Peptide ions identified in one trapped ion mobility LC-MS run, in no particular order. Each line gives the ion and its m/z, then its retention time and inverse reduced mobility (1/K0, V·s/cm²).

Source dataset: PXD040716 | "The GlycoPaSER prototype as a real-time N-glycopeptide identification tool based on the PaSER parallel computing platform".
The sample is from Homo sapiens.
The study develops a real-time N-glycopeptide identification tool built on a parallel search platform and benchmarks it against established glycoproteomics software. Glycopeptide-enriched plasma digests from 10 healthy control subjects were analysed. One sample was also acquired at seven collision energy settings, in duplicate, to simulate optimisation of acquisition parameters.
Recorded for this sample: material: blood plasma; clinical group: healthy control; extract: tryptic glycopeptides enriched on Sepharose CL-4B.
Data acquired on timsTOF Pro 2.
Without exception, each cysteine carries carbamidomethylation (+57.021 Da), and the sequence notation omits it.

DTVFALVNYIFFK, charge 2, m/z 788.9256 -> 1/K0 1.051, RT 26.5 min
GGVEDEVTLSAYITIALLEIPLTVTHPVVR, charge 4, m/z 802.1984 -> 1/K0 1.053, RT 28.1 min
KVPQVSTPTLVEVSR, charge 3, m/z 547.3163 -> 1/K0 0.794, RT 13.6 min
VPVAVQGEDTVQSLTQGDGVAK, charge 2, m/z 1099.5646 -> 1/K0 1.168, RT 14.9 min